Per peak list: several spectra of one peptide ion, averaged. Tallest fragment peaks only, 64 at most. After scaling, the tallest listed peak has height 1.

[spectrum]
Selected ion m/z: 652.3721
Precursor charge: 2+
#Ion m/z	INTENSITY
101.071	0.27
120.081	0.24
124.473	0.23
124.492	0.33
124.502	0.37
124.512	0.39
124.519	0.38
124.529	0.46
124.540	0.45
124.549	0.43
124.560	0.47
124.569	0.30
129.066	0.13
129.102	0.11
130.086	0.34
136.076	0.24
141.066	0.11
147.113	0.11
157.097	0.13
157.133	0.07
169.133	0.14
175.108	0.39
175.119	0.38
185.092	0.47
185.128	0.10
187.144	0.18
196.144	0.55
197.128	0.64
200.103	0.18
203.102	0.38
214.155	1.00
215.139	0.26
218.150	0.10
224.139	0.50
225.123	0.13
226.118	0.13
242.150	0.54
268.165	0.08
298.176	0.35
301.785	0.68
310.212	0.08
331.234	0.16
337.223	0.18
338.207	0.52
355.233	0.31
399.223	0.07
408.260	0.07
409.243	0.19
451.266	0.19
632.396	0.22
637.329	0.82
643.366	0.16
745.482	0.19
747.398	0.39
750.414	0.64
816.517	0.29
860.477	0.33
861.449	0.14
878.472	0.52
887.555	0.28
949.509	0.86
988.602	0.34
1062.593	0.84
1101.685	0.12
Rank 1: QLLAQLGEYLR
ID confidence: very strong, 99%
Modified residues: none | Intensity explained: 43% | Protein: Flagellar regulator flk (flk, P15286) | Species: Escherichia coli | Residues whose order the peaks leave open: Q1-L2, G7-E8, Y9-L10
Fragment annotation:
y1	175.119
y3	451.266
y5	637.329
y6	750.414
y7	878.472
y8	949.509
y9	1062.593
b2	242.150
b3	355.233
y7-NH3	861.449
b2-H2O	224.139
b2-NH3	225.123
b3-H2O	337.223
b3-NH3	338.207
b4-H2O	408.260
b4-NH3	409.243
a1	101.071
a2	214.155
prec-H2O²⁺	643.366
internal-LA-CO	157.133
internal-LA	185.128
internal-AQ	200.103
immonium Y	136.076

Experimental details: The sample material stems from Escherichia coli. Precursors were fragmented using HCD.